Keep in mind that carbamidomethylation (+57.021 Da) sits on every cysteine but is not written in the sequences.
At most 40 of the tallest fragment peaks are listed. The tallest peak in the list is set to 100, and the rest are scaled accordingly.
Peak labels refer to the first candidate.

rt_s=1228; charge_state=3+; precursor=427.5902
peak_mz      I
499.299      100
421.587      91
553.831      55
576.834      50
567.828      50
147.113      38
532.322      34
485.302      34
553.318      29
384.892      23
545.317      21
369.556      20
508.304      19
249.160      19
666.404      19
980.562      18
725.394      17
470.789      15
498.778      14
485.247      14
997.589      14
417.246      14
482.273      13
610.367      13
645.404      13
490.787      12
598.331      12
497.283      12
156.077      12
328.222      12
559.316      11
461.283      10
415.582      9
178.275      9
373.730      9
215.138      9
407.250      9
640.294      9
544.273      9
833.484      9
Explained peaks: {"b9^2": 499.299, "precursor-H2O^3": 421.587, "b10^2": 567.828, "y1": 147.113, "y10-H2O^2": 532.322, "b4-NH3": 553.318, "b5-NH3": 666.404, "b9-NH3": 980.562, "b8^2": 470.789, "y5": 485.247, "b9": 997.589, "b9-NH3^2": 490.787, "y6": 598.331, "a2": 328.222, "b10-NH3^2": 559.316, "int TI": 215.138}
Best hit: (carb)-RRTIILGSGHK (long shot, 30%); or another sequence or form (likely, 70%)
Neutral mass: 1279.749 Da

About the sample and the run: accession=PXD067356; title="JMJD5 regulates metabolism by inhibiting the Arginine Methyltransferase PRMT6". The study's record names Homo sapiens and Mus musculus. Sample conditions: genotype: JMJD5 wild type. The sample was digested using trypsin. Fragmentation: HCD; instrument: Orbitrap Fusion Lumos.